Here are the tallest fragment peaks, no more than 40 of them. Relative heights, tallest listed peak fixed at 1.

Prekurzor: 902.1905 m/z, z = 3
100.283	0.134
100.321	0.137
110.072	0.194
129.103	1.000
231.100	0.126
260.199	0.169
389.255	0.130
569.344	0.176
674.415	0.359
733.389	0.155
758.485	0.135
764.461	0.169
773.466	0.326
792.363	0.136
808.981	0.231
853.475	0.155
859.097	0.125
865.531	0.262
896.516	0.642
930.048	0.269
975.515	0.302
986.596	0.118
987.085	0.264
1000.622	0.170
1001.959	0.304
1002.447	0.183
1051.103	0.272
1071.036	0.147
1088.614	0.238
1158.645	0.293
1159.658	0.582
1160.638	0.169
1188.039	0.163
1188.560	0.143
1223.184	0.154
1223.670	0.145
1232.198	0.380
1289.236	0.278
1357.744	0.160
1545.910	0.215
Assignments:
260.199: y2
758.485: y7
1000.622: y9
569.344: y10²⁺
674.415: y12²⁺
1545.910: y14
773.466: y14²⁺
808.981: y15²⁺
865.531: y16²⁺
930.048: y17²⁺
986.596: y18²⁺
1051.103: y19²⁺
1158.645: y21²⁺
1232.198: y22²⁺
389.255: b3
733.389: b6
975.515: b8
1088.614: b9
1159.658: b10
1357.744: b12
1223.184: b22²⁺
129.103: y1-H2O
764.461: y14-H2O²⁺
1223.670: y22-NH3²⁺
896.516: parent-NH3³⁺
110.072: Imm-H
Call: KIFSQELEIAPTPLHNKGTVLQLK
Conf.: 0.99
Competing matches: none
PTMs: none
Elemental formula: C124H206N32O35
Calculated monoisotopic mass: 2703.5323 Da
Share of listed intensity explained: 75%
Backbone bonds with an ion: 13 of 23
Protein match: 4Fe-4S ferredoxin-type, iron-sulphur binding domain protein (DEACI_2849, A0A8S0XC87)
Organism: Acididesulfobacillus acetoxydans

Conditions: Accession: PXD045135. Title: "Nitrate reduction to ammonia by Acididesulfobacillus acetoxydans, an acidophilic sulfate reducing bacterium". Derived from Acididesulfobacillus acetoxydans. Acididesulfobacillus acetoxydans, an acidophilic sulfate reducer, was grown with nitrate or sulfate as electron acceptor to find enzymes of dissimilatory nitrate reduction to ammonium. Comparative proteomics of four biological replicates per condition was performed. Proteins were proteolysed with trypsin. These are HCD spectra acquired on Orbitrap Exploris 480.